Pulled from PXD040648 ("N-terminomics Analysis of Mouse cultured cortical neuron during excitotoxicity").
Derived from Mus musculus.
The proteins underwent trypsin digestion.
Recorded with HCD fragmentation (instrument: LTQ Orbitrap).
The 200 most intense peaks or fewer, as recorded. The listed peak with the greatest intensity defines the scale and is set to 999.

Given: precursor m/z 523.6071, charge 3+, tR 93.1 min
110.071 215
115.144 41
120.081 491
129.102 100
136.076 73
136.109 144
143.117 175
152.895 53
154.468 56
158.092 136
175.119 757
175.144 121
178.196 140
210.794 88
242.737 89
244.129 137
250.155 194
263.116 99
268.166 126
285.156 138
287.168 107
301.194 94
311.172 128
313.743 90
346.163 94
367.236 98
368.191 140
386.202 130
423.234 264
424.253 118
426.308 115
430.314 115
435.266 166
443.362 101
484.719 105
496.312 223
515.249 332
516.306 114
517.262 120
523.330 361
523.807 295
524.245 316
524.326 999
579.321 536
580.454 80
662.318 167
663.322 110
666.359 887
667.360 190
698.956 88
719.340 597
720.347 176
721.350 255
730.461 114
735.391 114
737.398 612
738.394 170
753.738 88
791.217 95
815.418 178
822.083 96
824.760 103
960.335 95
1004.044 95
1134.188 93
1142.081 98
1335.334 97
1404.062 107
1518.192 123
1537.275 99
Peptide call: [Dimethyl]-ANATEFGLASGVFTR (90%)
Taxon: Mus musculus
Neutral mass: 1567.799 Da
Stretches of unproven order: A1-A3, G11-V12, F13-T14
Labelled peaks: 175.119 is y1 | 423.234 is y3 | 579.321 is y5 | 666.359 is y6 | 737.398 is y7 | 285.156 is b3 | 386.202 is b4 | 515.249 is b5 | 662.318 is b6 | 719.340 is b7 | 158.092 is y1-NH3 | 368.191 is b4-H2O | 244.129 is internal SGV | 120.081 is imm F | 663.322 is b6 iso1 | 667.360 is y6 iso1 | 720.347 is b7 iso1